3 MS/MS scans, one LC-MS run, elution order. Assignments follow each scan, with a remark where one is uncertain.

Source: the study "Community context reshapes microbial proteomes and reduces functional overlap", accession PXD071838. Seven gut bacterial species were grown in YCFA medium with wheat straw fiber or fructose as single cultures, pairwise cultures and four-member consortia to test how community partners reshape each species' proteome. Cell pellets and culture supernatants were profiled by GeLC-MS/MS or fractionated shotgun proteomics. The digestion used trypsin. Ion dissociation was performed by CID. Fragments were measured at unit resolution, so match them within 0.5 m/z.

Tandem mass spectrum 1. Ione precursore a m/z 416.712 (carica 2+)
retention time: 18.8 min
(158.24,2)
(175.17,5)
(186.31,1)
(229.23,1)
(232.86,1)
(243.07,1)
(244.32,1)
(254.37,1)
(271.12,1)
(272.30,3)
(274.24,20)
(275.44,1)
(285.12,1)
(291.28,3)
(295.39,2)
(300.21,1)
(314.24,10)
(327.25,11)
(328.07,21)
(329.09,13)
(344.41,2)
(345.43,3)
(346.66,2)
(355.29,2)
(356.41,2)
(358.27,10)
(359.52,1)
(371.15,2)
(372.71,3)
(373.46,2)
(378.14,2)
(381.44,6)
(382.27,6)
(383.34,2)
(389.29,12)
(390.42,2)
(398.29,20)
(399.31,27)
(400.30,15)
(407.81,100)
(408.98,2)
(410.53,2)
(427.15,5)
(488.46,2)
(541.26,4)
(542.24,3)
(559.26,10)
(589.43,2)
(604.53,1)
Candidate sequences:
1. QDTVDVR | leaning
Peak labels: y1 175.17, y2 274.24, y5++ 295.39, b3-H2O 327.25, b3-NH3 328.07, y3 389.29, y3 isotope 390.42, parent-H2O++ 407.81, b4-NH3 427.15, y4 488.46, b5-H2O 541.26, b5 559.26

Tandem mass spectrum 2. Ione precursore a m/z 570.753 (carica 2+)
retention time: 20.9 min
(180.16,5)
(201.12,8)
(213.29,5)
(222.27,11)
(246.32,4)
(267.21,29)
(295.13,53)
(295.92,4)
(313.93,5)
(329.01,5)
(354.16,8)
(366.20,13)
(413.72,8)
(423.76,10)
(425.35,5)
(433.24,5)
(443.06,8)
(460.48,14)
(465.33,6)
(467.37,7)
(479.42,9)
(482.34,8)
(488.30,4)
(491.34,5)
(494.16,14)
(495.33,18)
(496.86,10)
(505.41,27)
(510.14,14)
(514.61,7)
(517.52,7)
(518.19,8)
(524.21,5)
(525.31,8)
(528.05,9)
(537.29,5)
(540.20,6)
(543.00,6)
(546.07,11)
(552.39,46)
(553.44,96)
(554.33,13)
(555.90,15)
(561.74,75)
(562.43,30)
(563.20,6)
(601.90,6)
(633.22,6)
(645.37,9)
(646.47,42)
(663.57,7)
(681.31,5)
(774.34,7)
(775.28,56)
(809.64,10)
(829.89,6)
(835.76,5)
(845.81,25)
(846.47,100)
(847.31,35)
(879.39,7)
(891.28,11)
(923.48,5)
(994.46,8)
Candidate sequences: unknown

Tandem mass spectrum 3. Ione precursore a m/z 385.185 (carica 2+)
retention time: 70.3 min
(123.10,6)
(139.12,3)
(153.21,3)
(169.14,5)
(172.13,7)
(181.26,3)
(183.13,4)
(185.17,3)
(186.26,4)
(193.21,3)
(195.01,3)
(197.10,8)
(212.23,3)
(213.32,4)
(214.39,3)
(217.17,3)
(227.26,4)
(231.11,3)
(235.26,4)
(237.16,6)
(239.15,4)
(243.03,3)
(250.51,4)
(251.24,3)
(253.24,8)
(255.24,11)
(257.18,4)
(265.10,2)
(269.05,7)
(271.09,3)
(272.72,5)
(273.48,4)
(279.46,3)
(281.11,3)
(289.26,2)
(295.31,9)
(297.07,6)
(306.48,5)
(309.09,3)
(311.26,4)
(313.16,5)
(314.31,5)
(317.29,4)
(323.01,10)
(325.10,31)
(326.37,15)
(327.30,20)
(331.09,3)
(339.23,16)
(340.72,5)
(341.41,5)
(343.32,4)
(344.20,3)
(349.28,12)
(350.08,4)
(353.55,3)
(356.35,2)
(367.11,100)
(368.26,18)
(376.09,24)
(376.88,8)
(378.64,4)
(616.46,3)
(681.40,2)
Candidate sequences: none found